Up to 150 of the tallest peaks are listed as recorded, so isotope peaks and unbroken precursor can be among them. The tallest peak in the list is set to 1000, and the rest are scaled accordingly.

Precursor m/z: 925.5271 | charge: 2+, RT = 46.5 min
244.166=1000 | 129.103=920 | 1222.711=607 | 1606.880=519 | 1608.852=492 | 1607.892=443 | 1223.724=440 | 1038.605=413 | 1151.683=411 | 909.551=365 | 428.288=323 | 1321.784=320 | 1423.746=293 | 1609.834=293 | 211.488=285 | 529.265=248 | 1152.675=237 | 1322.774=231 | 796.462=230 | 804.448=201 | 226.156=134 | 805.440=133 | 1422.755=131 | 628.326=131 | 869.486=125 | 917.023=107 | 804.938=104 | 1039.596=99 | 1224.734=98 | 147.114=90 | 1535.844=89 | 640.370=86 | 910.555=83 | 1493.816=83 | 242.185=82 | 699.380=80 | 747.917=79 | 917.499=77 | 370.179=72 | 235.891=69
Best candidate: LKDGDVALEIRPDLAPK
Certainty: 99%
Other contenders: none in contention
Modifications: none; Elemental formula: C82H140N22O26; Share of listed intensity explained: 80%; Bonds covered: 13 of 16; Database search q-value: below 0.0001; From protein: Probable peptidyl-prolyl cis-trans isomerase (ppi, Q57D43); Residues: 37-53; Species: Brucella abortus; Neutral mass: 1849.040 Da
Peak annotations:
y(1) +K 147.11
y(2) +P 244.17
y(4) +LA 428.29
y(6) +PD 640.37
y(7) +R 796.46
y(8) +I 909.55
y(9) +E 1038.61
y(10) +L 1151.68
y(11) +A 1222.71
y(12) +V 1321.78
y(14) +GD 1493.82
y(15) +D 1608.85
y(15)²⁺ 804.94
b(2) +LK 242.19
b(5) +DGD 529.27
b(6) +V 628.33
b(7) +A 699.38
b(13) 1422.76
b(14) +L 1535.84
b(15) +A 1606.88
y(1)-H2O 129.10
y(2)-H2O 226.16
parent-NH3²⁺ 917.02
y(15)²⁺ 13C 805.44
y(8) 13C 910.56
y(11) 13C 1223.72
y(11) 13C2 1224.73
b(15) 13C 1607.89

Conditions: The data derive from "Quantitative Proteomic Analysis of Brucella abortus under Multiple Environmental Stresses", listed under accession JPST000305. Sample origin: Brucella abortus. Sample conditions: strain: 104-M; material: cells. Protease used: trypsin. Acquired on Q Exactive.